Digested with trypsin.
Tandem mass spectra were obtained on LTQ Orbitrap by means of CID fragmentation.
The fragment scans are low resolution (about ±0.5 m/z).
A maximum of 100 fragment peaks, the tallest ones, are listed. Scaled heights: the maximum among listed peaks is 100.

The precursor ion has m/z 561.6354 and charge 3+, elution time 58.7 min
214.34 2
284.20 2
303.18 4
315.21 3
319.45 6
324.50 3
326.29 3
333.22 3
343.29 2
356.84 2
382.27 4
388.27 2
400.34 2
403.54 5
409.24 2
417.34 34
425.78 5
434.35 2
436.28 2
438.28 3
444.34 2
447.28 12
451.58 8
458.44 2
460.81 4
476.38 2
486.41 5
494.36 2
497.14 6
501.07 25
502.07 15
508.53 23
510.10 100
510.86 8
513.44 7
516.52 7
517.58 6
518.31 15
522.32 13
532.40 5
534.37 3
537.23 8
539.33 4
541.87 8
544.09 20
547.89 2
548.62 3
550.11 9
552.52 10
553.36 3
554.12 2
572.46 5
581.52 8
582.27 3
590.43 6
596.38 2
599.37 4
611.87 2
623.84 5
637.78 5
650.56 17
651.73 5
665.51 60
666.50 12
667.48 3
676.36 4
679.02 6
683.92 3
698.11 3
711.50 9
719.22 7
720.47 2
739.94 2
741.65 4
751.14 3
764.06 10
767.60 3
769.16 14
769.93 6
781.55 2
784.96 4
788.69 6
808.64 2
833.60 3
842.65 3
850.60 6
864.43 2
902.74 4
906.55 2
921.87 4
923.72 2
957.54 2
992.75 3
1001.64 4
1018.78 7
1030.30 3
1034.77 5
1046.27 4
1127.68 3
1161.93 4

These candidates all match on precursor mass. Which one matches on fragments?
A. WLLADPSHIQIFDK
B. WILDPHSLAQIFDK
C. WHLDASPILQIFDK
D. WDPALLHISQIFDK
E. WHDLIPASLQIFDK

Best fit: E
The b and y ion matches total 13 for A, 12 for B, 15 for C, 14 for D and 22 for E.

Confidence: high
Fragment ions:
- 417.34: b7^2
- 501.07: y9-H2O^2
- 508.53: b9-H2O^2
- 510.10: y9^2
- 522.32: y4
- 552.52: b4
- 553.36: b4 isotope
- 650.56: y5
- 651.73: y5 isotope
- 665.51: b5
- 666.50: b5 isotope
- 711.50: b12^2
- 769.16: b13^2
- 833.60: b7
- 850.60: y7
- 1018.78: y9
- 1161.93: b10